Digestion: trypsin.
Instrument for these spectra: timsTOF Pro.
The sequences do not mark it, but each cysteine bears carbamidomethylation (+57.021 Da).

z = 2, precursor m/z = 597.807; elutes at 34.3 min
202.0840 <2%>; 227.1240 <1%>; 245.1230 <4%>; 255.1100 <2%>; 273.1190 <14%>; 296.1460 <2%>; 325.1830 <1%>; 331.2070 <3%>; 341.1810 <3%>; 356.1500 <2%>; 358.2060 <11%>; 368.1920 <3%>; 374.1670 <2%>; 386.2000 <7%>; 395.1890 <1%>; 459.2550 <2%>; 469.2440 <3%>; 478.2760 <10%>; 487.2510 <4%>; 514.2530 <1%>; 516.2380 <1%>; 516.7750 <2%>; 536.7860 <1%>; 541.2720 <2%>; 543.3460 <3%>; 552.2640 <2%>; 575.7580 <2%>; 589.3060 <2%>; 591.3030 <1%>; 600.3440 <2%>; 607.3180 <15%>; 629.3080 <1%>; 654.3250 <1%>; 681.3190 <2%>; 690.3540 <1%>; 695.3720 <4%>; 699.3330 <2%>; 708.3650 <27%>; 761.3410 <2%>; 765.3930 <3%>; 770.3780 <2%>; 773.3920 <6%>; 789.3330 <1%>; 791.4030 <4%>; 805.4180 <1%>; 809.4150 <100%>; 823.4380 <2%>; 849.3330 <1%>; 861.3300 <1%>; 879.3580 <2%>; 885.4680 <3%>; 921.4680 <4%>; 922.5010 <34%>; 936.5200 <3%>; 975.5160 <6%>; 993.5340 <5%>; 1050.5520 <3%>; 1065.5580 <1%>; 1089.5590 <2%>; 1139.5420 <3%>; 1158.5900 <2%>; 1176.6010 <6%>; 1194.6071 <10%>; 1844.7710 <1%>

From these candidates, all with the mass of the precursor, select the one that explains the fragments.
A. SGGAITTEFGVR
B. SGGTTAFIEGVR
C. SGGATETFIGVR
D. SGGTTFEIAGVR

A
In terms of matched b and y ions, the counts are 12 for A, 4 for B, 7 for C and 4 for D.

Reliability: 0.99
Fragment assignments: 809.4150 = y7+, 922.5010 = y8+, 708.3650 = y6+, 607.3180 = y5+, 273.1190 = b4+, 358.2060 = a5+, 1194.6071 = precursor+, 478.2760 = y4+, 386.2000 = b5+, 975.5160 = y9-H2O+, 993.5340 = y9+, 245.1230 = a4+, 791.4030 = y7-H2O+, 487.2510 = b6+, 368.1920 = b5-H2O+, 1050.5520 = y10+, 331.2070 = y3+, 469.2440 = b6-H2O+, 516.7750 = y10-H2O++, 699.3330 = b8-H2O+, 202.0840 = b3+, 255.1100 = b4-H2O+, 459.2550 = a6+, 1089.5590 = y11-H2O+, 690.3540 = y6-H2O+